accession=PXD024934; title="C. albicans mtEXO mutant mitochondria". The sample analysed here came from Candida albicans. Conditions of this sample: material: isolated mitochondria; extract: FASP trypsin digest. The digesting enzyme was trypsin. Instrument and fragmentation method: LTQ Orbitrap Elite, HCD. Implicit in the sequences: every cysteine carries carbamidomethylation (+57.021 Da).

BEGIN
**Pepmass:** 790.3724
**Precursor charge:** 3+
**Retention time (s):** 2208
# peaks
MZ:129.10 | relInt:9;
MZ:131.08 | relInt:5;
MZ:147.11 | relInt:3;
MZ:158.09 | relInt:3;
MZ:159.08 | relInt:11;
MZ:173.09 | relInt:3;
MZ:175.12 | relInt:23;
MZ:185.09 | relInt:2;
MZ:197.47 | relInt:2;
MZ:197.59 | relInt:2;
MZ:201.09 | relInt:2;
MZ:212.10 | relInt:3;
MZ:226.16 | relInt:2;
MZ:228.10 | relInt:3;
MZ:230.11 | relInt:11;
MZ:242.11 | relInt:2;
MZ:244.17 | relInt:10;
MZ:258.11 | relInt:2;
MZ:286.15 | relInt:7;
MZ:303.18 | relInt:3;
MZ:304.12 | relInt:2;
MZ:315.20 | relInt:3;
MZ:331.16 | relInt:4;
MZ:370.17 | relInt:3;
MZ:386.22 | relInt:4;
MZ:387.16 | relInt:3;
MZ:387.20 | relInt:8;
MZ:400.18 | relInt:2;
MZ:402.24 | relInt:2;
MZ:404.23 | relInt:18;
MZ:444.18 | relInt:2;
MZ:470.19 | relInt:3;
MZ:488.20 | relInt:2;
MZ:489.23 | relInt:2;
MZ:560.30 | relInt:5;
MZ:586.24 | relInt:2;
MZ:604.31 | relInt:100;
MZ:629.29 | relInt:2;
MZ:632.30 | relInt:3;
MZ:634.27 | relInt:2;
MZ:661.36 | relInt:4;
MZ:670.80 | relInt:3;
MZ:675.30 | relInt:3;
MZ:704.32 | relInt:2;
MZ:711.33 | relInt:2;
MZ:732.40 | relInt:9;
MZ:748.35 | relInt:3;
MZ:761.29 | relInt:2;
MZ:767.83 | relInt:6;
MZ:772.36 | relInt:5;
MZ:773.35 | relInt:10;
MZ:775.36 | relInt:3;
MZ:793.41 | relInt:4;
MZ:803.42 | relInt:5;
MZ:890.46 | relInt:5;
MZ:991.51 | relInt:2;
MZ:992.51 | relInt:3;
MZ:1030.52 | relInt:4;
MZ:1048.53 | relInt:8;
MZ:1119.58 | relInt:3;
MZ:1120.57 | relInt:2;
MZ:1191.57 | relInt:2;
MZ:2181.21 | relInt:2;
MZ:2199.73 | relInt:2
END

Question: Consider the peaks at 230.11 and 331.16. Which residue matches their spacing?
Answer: The spacing of 101.05 matches threonine (T), whose residue mass is 101.05.

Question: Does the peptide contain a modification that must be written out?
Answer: No reportable modification.

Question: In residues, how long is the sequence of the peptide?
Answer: A total of 28 residues.

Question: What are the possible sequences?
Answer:
- SAATSDAAGTTSGTAAGTSAATGTSAPK: 90%

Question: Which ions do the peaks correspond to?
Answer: 129.10 [y(1)-H2O], 131.08 [a(2)], 147.11 [y(1)], 159.08 [b(2)], 212.10 [b(3)-H2O], 226.16 [y(2)-H2O], 230.11 [b(3)], 244.17 [y(2)], 258.11 [internal-DAA], 304.12 [internal-TSD], 315.20 [y(3)], 331.16 [b(4)], 400.18 [b(5)-H2O], 402.24 [y(4)], 560.30 [y(6)], 586.24 [b(7)-H2O], 661.36 [y(7)], 675.30 [b(8)], 732.40 [y(8)], 803.42 [y(9)], 890.46 [y(10)], 991.51 [y(11)], 1030.52 [y(12)-H2O], 1048.53 [y(12)], 1119.58 [y(13)]

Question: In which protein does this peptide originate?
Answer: NAD(P)H:quinone oxidoreductase, type IV (FOB64_004298, A0A8H6F1X4), residues 214 to 241.

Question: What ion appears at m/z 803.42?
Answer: At m/z 803.42: y(9), corresponding to the last 9 residues (AATGTSAPK), charge 1+.

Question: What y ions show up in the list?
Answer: y1, y2, y3, y4, y6, y7, y8, y9, y10, y11, y12 and y13.